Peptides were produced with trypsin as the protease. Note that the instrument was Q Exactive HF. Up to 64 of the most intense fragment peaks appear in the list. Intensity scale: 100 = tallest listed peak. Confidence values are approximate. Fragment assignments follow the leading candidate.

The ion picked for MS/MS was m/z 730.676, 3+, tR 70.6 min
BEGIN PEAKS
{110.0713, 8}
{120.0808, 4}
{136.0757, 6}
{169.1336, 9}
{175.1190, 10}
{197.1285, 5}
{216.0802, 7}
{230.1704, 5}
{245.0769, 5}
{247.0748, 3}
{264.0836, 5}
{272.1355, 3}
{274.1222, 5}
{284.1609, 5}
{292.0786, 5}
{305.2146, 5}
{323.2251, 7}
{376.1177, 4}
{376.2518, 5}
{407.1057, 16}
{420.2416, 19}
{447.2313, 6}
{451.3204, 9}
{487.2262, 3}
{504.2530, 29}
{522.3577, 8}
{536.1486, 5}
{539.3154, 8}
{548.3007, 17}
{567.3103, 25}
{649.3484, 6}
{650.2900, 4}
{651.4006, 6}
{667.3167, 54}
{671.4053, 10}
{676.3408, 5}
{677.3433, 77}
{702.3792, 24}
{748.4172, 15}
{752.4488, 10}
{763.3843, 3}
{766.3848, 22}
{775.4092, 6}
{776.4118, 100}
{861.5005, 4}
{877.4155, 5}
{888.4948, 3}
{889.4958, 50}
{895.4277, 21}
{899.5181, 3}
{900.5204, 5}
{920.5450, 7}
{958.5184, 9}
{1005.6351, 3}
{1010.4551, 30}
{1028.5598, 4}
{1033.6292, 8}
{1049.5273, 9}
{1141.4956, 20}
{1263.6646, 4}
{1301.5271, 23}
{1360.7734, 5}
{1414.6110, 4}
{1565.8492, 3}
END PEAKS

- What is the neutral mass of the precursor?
  From (m/z − 1.00728) × 3 we get 2189.006 Da.

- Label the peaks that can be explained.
  175.1190 y1 +R; 447.2313 y4 +GTN; 504.2530 y5 +G; 667.3167 y6 +Y; 766.3848 y7 +V; 895.4277 y8 +E; 1010.4551 y9 +D; 1141.4956 y10 +M; 1301.5271 y11 +C[Carbamidomethyl]; 1414.6110 y12 +I; 376.2518 b1 +[TMTpro]-A; 548.3007 b3 +GD; 677.3433 b4 +E; 776.4118 b5 +V; 889.4958 b6 +I; 1049.5273 b7 +C[Carbamidomethyl]; 272.1355 y2-17; 487.2262 y5-17; 650.2900 y6-17; 877.4155 y8-18; 649.3484 a4; 748.4172 a5; 861.5005 a6; 245.0769 internal DE; 247.0748 internal MD; 264.0836 internal C[Carbamidomethyl]M-28; 274.1222 internal IC[Carbamidomethyl]; 292.0786 internal C[Carbamidomethyl]M; 376.1177 internal MDE; 407.1057 internal C[Carbamidomethyl]MD; 536.1486 internal C[Carbamidomethyl]MDE; 136.0757 imm(Y); 305.2146 intact tag

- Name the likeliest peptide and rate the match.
  [TMTpro]-AGDEVIC[Carbamidomethyl]MDEVYGGTNR
Confidence: almost certain, 99%

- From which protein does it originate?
  Cystathionine gamma-lyase (Cth, P18757), residues 102 to 118.

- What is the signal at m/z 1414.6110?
  The annotation at m/z 1414.6110 is y12, which stands for the last 12 residues (ICMDEVYGGTNR), charge 1+.

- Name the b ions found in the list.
  b1, b3, b4, b5, b6 and b7.

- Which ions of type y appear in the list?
  y1, y4, y5, y6, y7, y8, y9, y10, y11 and y12.